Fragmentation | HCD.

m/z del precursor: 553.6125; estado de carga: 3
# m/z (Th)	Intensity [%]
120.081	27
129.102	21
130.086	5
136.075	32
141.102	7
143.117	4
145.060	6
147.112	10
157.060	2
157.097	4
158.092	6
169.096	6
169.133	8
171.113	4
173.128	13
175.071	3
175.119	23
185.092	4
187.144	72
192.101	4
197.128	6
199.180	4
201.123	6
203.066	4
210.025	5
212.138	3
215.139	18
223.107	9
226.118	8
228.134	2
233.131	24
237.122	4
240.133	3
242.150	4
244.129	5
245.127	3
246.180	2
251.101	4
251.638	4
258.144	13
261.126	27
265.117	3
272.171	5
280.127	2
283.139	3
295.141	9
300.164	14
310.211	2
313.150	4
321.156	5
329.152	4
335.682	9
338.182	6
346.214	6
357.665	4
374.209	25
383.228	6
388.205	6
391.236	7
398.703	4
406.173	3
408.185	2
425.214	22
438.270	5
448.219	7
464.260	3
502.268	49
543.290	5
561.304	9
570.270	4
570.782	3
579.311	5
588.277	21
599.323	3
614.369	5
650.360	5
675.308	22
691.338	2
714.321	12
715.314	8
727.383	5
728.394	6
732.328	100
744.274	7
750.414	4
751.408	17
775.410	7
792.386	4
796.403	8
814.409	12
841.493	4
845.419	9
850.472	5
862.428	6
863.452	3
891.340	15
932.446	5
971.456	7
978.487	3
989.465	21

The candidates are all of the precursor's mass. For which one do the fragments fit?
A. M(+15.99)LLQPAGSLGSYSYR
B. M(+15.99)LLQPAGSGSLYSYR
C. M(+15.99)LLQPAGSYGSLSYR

A fits best.

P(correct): 0.99
Peak labels:
- y1, 175.119
- y2, 338.182
- y3, 425.214
- y4, 588.277
- y5, 675.308
- y6, 732.328
- y7, 845.419
- y8, 932.446
- y9, 989.465
- b2, 261.126
- b3, 374.209
- b4, 502.268
- b5, 599.323
- b7, 727.383
- b8, 814.409
- y1-NH3, 158.092
- y2-NH3, 321.156
- y3-NH3, 408.185
- y4-H2O, 570.270
- y5-H2O++, 329.152
- y6-H2O, 714.321
- y6-H2O++, 357.665
- y9-H2O, 971.456
- y13-NH3++, 691.338
- b2-CH4SO, 197.128
- b3-CH4SO, 310.211
- b4-CH4SO, 438.270
- b8-CH4SO, 750.414
- b8-H2O, 796.403
- a2, 233.131
- a3, 346.214
- int PA-CO, 141.102
- int LG-CO, 143.117
- int GS, 145.060
- int PA, 169.096
- int LG, 171.113
- int SL-CO, 173.128
- int SL, 201.123
- int SY-CO, 223.107
- int QP, 226.118
- int GSL-H2O, 240.133
- int LQ, 242.150
- int SY, 251.101
- int GSL, 258.144
- int PAGS, 313.150
- imm Y, 136.075